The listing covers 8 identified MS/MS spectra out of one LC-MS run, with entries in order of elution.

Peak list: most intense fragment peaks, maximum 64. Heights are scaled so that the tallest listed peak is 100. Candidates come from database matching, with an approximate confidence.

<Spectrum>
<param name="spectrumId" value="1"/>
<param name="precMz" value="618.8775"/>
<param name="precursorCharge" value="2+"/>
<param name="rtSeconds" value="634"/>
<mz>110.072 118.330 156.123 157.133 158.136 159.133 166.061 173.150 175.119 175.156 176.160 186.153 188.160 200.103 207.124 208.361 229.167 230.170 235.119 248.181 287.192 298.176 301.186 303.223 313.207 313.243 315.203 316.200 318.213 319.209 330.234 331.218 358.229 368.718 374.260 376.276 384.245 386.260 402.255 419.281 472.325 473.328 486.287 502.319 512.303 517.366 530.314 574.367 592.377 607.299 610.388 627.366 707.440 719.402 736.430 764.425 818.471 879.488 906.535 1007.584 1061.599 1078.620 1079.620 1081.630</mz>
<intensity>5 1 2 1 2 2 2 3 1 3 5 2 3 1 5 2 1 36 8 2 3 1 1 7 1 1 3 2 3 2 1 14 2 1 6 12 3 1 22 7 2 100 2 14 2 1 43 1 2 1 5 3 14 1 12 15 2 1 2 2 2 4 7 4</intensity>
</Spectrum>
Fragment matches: y1 +K(tmt) (376.276), y2 +P (473.328), y3 +H (610.388), y4 +P (707.440), y6 +AQ (906.535), b1 +(tmt)-T (331.218), b2 +A (402.255), b3 +Q (530.314), b4 +P (627.366), b5 +H (764.425), y3-H2O (592.377), y5-NH3 (818.471), b2-H2O (384.245), b3-H2O (512.303), a1 (303.223), a2 (374.260), a3 (502.319), a5 (736.430), internal-AQ (200.103), internal-PH-CO (207.124), internal-PH (235.119), imm(H) (110.072), whole tag (230.170)
Likeliest peptide: (tmt)-TAQPHPK(tmt) (prob. 99%)

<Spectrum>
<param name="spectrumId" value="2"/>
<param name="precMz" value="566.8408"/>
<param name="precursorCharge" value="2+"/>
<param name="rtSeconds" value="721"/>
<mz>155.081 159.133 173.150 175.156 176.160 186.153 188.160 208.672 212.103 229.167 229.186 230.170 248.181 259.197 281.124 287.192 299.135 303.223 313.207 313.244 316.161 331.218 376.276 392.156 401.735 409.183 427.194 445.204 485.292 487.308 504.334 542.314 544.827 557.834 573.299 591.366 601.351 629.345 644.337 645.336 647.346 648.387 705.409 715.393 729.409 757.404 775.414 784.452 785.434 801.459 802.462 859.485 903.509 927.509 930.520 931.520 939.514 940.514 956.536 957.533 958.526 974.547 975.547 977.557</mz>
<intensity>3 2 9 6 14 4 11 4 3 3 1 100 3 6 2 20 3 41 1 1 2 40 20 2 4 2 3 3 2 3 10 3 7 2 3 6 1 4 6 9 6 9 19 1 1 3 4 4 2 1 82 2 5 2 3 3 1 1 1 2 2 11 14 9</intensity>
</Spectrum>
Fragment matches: y1 +K(tmt) (376.276), y2 +Q (504.334), y3 +S (591.366), y4 +G (648.387), y5 +G (705.409), y6 +P (802.462), y6++ (401.735), b1 +(tmt)-T (331.218), b3 +PG (485.292), b4 +G (542.314), b5 +S (629.345), b6 +Q (757.404), y2-NH3 (487.308), y6-H2O (784.452), y6-NH3 (785.434), a1 (303.223), a5 (601.351), a6 (729.409), prec-H2O++ (557.834), internal-PG (155.081), internal-PGG (212.103), internal-PGGS (299.135), internal-PGGSQ (427.194), whole tag (230.170)
Likeliest peptide: (tmt)-TPGGSQK(tmt) (prob. 99%)

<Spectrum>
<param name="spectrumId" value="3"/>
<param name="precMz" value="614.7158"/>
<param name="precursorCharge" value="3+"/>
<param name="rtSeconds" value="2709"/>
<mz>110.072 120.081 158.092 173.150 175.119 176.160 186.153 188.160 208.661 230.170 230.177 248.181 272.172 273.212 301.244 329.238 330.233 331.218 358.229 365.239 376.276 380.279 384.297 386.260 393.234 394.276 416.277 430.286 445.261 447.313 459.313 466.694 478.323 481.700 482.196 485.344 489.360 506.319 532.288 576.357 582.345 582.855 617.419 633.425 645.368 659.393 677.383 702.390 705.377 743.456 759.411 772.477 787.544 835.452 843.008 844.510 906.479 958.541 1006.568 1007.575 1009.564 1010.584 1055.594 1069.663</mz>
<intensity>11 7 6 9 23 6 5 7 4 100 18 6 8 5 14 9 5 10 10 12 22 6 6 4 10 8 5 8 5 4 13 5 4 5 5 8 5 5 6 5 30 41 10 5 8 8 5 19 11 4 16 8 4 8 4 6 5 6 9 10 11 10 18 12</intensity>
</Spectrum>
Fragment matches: y1 +K(tmt) (376.276), y2 +L (489.360), y3 +Q (617.419), y6 +PED (958.541), y7 +P (1055.594), b1 +(tmt)-T (331.218), b2 +V (430.286), b3 +K(tmt) (787.544), b3++ (394.276), whole tag (230.170)
Likeliest peptide: (tmt)-TVK(tmt)PPEDQLK(tmt) (prob. 90%)

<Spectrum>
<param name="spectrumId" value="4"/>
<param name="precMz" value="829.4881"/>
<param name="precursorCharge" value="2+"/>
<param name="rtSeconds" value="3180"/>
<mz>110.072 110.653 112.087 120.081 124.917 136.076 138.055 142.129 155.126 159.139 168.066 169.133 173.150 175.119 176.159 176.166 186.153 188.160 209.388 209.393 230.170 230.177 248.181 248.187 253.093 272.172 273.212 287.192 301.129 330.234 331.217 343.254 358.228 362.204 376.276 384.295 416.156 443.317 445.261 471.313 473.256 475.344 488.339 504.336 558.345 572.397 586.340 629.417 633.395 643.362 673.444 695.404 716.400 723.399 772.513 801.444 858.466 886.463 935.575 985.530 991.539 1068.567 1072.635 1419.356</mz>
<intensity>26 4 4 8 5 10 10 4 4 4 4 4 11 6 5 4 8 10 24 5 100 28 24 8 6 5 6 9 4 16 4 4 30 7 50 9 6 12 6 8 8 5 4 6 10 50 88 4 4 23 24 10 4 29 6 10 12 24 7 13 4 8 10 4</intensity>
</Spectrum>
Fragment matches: y1 +K(tmt) (376.276), y2 +V (475.344), y3 +P (572.397), y4 +T (673.444), y5 +V (772.513), y6 +Y (935.575), y7 +H (1072.635), b1 +(tmt)-G (287.192), b2 +A (358.228), b3 +I (471.313), b4 +D (586.340), b5 +H (723.399), b5++ (362.204), b6 +Y (886.463), b7 +V (985.530), b8-H2O (1068.567), a2 (330.234), a3 (443.317), a4 (558.345), a5 (695.404), a6 (858.466), internal-DH (253.093), internal-HY (301.129), internal-DHY (416.156), imm(H) (110.072), imm(Y) (136.076), whole tag (230.170)
Likeliest peptide: (tmt)-GAIDHYVTPVK(tmt) (prob. 99%)

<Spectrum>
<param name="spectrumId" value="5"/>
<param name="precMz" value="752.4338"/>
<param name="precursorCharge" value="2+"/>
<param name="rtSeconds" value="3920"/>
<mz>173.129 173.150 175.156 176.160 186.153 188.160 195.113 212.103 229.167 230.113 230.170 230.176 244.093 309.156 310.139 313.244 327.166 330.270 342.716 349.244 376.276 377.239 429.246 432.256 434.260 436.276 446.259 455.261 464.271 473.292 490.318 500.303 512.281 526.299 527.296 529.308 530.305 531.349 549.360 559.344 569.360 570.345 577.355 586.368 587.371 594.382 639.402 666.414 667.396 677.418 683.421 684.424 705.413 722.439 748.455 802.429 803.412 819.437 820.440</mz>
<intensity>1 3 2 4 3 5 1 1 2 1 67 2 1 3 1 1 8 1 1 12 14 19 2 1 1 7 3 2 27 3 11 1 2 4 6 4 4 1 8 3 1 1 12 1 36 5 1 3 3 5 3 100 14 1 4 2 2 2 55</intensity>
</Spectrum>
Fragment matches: y1 +K(tmt) (376.276), y2 +N (490.318), y3 +P (587.371), y4 +P (684.424), y4++ (342.716), b1 +(tmt)-F (377.239), b2 +S (464.271), b3 +L (577.355), b4 +Q (705.413), b5 +D (820.440), y2-NH3 (473.292), y3-H2O (569.360), y3-NH3 (570.345), y4-H2O (666.414), y4-NH3 (667.396), b2-H2O (446.259), b3-H2O (559.344), b5-H2O (802.429), b5-NH3 (803.412), a1 (349.244), a2 (436.276), a3 (549.360), a4 (677.418), internal-PP (195.113), internal-PN (212.103), internal-QD (244.093), internal-PPN (309.156), internal-DPP (310.139), whole tag (230.170)
Likeliest peptide: (tmt)-FSLQDPPNK(tmt) (prob. 99%)

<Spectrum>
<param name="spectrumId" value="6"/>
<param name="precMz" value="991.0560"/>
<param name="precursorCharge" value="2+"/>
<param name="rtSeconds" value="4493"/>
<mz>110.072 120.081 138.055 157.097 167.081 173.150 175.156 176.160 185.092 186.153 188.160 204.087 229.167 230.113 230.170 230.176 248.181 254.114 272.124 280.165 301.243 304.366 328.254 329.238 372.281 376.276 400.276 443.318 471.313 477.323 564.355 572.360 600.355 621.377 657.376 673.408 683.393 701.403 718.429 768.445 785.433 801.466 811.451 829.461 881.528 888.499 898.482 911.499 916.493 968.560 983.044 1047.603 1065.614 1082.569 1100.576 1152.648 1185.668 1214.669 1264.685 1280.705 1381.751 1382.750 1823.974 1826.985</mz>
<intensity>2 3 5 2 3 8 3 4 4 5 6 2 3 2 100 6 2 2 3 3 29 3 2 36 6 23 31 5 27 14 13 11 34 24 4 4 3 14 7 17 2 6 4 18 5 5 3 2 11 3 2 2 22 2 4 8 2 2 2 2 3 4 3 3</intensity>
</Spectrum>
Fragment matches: y1 +K(tmt) (376.276), y2 +T (477.323), y3 +S (564.355), y4 +G (621.377), y5 +F (768.445), y6 +L (881.528), y7 +S (968.560), y8 +P (1065.614), y9 +S (1152.648), y10 +Q (1280.705), y11 +T (1381.751), b1 +(tmt)-V (329.238), b2 +A (400.276), b3 +A (471.313), b4 +E (600.355), b5 +T (701.403), b6 +Q (829.461), b7 +S (916.493), b9 +PS (1100.576), y8-H2O (1047.603), b5-H2O (683.393), b6-H2O (811.451), b7-H2O (898.482), b9-H2O (1082.569), a1 (301.243), a2 (372.281), a3 (443.318), a4 (572.360), a5 (673.408), a6 (801.466), a7 (888.499), internal-SP-CO (157.097), internal-SP-H2O (167.081), internal-SP (185.092), internal-TQ (230.113), internal-AAE-H2O (254.114), internal-AAE (272.124), imm(F) (120.081), whole tag (230.170), y11 isotope (1382.750)
Likeliest peptide: (tmt)-VAAETQSPSLFGSTK(tmt) (prob. 99%)

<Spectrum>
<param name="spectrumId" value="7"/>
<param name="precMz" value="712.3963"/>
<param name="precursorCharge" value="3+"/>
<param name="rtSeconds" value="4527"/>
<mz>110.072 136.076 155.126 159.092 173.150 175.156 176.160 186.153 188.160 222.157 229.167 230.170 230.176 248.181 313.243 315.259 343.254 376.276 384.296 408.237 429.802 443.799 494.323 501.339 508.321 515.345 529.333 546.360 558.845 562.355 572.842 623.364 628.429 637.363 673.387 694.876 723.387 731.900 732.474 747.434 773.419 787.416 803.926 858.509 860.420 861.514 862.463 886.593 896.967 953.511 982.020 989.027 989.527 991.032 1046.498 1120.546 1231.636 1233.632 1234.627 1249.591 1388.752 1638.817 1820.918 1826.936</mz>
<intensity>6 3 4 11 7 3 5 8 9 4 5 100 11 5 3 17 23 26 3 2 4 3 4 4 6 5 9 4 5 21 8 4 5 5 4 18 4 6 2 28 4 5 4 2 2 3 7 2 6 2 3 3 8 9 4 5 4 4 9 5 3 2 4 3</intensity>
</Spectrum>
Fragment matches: y1 +K(tmt) (376.276), y2 +W (562.355), y4 +GQ (747.434), y5 +D (862.463), y7 +EE (1120.546), y8 +E (1249.591), y9++ +K(tmt) (803.926), y10++ +W (896.967), b1 +(tmt)-L (343.254), b2 +W (529.333), b3 +K(tmt) (886.593), b3++ (443.799), b4++ +E (508.321), b5++ +E (572.842), b6++ +E (637.363), b7 +D (1388.752), b7++ (694.876), b8++ +G (723.387), b9++ +Q (787.416), y3-NH3 (673.387), a1 (315.259), a2 (501.339), imm(W) (159.092), whole tag (230.170)
Likeliest peptide: (tmt)-LWK(tmt)EEEDGQWK(tmt) (prob. 99%)

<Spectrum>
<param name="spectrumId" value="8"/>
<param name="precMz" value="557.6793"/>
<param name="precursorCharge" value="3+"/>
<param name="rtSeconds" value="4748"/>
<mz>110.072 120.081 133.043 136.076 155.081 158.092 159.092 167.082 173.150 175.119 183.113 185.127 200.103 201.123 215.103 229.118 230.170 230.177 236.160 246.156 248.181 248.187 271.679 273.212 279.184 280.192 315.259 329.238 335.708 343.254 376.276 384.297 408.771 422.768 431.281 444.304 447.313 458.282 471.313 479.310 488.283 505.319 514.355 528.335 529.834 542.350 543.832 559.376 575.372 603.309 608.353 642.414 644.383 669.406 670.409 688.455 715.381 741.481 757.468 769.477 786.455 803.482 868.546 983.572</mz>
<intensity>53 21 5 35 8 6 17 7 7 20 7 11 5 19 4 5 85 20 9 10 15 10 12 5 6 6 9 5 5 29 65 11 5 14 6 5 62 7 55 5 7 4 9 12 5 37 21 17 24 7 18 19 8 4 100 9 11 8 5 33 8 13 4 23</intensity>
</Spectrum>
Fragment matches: y1 +K(tmt) (376.276), y2 +A (447.313), y3 +Q (575.372), y4 +L (688.455), y5 +D (803.482), b1 +(tmt)-L (343.254), b2 +Q (471.313), b3 +A (542.350), b4 +Q (670.409), b5 +V (769.477), b6 +V (868.546), b7 +D (983.572), y5-NH3 (786.455), a1 (315.259), a3 (514.355), a4 (642.414), a5 (741.481), internal-QA (200.103), internal-DL-CO (201.123), internal-VD (215.103), internal-DL (229.118), whole tag (230.170)
Likeliest peptide: (tmt)-LQAQVVDLQAK(tmt) (prob. 99%)

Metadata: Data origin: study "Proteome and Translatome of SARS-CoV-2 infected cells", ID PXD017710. The biological material was derived from Homo sapiens. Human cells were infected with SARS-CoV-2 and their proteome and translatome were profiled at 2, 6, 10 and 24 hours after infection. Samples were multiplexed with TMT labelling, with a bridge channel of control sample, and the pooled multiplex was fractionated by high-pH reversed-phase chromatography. Recorded for this sample: run type: fraction series; material: cells; fraction: 5. The protease here was trypsin. Instrument = Q Exactive HF; fragmentation = HCD.